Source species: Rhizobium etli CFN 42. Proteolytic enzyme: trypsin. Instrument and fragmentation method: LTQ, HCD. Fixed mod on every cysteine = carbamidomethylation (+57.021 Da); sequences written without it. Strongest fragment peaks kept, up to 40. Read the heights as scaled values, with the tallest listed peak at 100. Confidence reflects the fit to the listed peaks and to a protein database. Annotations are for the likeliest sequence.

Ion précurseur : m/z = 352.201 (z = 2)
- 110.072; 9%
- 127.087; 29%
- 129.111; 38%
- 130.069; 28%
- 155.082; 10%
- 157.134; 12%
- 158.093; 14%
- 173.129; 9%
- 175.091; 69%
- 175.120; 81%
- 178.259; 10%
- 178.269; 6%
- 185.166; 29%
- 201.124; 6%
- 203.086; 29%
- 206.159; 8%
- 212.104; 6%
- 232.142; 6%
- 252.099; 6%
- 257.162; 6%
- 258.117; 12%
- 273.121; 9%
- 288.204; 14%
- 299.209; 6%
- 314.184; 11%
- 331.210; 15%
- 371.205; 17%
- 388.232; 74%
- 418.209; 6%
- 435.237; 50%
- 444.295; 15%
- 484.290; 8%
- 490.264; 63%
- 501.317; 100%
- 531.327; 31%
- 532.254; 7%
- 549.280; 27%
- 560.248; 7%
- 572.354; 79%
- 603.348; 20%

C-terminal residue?
R, arginine.

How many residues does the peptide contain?
A total of 7 residues.

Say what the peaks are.
m/z 175.120: y_1
m/z 331.210: y_3
m/z 388.232: y_4
m/z 501.317: y_5
m/z 572.354: y_6
m/z 203.086: b_2
m/z 158.093: y_1-NH3
m/z 257.162: y_2-NH3
m/z 314.184: y_3-NH3
m/z 371.205: y_4-NH3
m/z 484.290: y_5-NH3
m/z 175.091: a_2

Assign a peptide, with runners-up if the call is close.
MALGGVR - near certain, 99%

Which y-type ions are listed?
y1, y3, y4, y5 and y6.

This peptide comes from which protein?
Lon protease (lon, Q2K9U5), residues 382 to 388.